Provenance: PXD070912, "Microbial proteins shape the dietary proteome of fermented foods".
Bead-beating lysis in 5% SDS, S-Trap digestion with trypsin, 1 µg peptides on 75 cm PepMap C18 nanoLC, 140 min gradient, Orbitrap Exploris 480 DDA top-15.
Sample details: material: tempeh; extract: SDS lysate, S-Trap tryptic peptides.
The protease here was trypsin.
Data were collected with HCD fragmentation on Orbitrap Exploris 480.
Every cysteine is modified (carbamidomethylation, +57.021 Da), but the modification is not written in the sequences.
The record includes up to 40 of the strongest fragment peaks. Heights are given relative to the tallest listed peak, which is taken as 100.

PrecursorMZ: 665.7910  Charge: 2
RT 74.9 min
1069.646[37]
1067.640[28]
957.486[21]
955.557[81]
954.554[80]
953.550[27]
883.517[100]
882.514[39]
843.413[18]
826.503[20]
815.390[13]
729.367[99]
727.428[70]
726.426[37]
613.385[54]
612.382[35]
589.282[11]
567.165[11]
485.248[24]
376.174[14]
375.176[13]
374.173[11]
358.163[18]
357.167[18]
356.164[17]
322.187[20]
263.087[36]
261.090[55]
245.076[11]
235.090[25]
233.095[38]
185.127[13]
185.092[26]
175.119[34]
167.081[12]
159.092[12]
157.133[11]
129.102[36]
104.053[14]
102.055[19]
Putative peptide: EDENNPFYFR (confidence 0.99)
Modifications: none
Formula: C60H79N15O20
Precursor error: +3.7 ppm
Intensity explained: 18%
Bond coverage: 6 of 9
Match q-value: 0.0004
Neutral mass: 1329.567 Da
Marked peaks: y5 729.367 | y1 175.119 | y3 485.248 | y2 322.187 | a1 102.055 | y6 843.413 | b2 245.076